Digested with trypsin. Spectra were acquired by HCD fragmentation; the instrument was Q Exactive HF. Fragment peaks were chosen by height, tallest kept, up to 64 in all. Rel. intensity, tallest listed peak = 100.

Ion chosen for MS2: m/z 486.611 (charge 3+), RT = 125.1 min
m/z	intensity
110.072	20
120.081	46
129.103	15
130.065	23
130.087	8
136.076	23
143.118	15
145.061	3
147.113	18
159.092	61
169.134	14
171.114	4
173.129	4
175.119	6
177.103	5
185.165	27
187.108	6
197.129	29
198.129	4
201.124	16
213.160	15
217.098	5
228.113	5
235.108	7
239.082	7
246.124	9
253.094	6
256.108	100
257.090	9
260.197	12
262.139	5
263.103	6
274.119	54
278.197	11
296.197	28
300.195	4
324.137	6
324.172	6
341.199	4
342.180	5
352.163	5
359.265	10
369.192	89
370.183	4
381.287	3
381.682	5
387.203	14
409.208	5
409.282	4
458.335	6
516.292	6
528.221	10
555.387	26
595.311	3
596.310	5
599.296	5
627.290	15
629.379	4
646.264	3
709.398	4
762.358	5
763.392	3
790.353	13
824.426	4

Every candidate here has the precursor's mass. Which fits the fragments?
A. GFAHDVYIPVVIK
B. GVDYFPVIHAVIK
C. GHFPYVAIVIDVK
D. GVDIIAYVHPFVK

A; GFAHDVYIPVVIK. Matched b and y ion counts: 9 for A, 3 for B, 1 for C and 2 for D.

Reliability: 0.99
Annotation:
  147.113 y1
  260.197 y2
  359.265 y3
  458.335 y4
  555.387 y5
  278.197 y5(2+)
  528.221 b5
  627.290 b6
  790.353 b7
  129.103 y1-H2O
  130.087 y1-NH3
  177.103 a2
  599.296 a6
  762.358 a7
  296.197 internal-PVV
  352.163 internal-HDV
  409.282 internal-IPVV
  110.072 imm. H
  120.081 imm. F
  136.076 imm. Y